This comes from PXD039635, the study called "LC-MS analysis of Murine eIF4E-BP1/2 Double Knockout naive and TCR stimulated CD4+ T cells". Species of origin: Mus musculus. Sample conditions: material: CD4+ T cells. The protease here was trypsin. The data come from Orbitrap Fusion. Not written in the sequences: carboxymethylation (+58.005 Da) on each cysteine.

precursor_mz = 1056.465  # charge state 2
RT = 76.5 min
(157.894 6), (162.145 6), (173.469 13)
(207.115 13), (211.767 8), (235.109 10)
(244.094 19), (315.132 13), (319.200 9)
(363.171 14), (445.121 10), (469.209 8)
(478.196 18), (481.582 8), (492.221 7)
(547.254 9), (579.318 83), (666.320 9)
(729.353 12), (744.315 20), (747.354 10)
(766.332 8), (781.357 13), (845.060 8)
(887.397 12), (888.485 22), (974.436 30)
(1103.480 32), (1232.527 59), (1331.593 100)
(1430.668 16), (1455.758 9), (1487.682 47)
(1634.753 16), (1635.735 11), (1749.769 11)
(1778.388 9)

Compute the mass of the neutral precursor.
Computed: 2110.915 Da. Method: (m/z − 1.00728) × 2.

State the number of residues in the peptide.
It contains 18 residues.

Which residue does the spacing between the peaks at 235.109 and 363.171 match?
A difference of 128.062 is observed; it matches glutamine (Q), residue mass 128.059.

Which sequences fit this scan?
YAQDFGVVEESCFPYTAK (confidence 99%)

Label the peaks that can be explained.
319.200 -> y_3, 579.318 -> y_5, 887.397 -> y_7, 974.436 -> y_8, 1103.480 -> y_9, 1232.527 -> y_10, 1331.593 -> y_11, 1430.668 -> y_12, 1487.682 -> y_13, 1634.753 -> y_14, 1749.769 -> y_15, 235.109 -> b_2, 363.171 -> b_3, 478.196 -> b_4, 781.357 -> b_7, 207.115 -> a_2, 244.094 -> int. QD, 315.132 -> int. AQD

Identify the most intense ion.
m/z 1331.593 corresponds to y_11, i.e. the last 11 residues (VEESCFPYTAK), charge 1+.

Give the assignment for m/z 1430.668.
m/z 1430.668: y_12, the last 12 residues (VVEESCFPYTAK), charge 1+.

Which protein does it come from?
Dipeptidyl peptidase 1 (Ctsc, P97821), residues 309 to 326.

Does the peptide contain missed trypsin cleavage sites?
There are none.